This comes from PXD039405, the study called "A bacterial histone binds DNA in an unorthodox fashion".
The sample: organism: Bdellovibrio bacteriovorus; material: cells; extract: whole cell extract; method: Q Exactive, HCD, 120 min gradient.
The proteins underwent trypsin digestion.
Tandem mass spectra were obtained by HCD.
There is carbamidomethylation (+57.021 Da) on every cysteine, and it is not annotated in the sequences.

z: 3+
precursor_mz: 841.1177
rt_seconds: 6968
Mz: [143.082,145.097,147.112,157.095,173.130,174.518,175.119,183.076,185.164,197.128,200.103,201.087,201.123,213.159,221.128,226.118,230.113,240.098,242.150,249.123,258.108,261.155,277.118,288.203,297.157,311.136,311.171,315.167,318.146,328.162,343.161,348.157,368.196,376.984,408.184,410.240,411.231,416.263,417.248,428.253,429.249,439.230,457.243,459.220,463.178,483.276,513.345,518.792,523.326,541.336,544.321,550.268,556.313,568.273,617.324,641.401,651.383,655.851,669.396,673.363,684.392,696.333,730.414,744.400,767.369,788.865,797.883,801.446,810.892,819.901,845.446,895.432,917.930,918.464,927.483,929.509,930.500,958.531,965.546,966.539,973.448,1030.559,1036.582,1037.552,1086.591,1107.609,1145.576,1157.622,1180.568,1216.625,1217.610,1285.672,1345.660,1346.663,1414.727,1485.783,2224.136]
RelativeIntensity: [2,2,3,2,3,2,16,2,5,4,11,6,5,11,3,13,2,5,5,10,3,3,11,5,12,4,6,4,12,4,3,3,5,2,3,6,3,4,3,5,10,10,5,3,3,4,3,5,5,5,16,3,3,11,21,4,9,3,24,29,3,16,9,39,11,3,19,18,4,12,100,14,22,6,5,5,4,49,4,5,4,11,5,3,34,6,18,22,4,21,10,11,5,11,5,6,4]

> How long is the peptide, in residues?
Its length is 24 residues.

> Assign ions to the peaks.
175.119 → y1 +R
288.203 → y2 +I
416.263 → y3 +Q
544.321 → y4 +Q
673.363 → y5 +E
744.400 → y6 +A
845.446 → y7 +T
958.531 → y8 +I
1086.591 → y9 +Q
1157.622 → y10 +A
1285.672 → y11 +Q
1414.727 → y12 +E
1485.783 → y13 +A
213.159 → b2 +VL
428.253 → b5 +AGS
541.336 → b6 +L
669.396 → b7 +Q
965.546 → b10 +PQA
1036.582 → b11 +A
1107.609 → b12 +A
918.464 → y17-NH3^2+
410.240 → b5-H2O
523.326 → b6-H2O
651.383 → b7-H2O
185.164 → a2
641.401 → a7
143.082 → internal AA
173.130 → internal SL-CO
183.076 → internal AE-H2O
200.103 → internal QA
201.087 → internal AE
201.123 → internal SL
226.118 → internal QP
230.113 → internal EQ-CO
240.098 → internal EQ-H2O
242.150 → internal LQ
258.108 → internal EQ
297.157 → internal PQA
328.162 → internal QAQ
343.161 → internal AAAE
439.230 → internal PQAAA
568.273 → internal PQAAAE

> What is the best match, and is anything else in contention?
* VLAGSLQPQAAAEQAQITAEQQIR, 0.99

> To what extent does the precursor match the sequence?
That is an error of +0.7 ppm, since the calculated m/z is 841.1171.

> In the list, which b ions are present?
b2, b5, b6, b7, b10, b11 and b12.

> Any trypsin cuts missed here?
No, none.

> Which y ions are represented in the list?
y1, y2, y3, y4, y5, y6, y7, y8, y9, y10, y11, y12 and y13.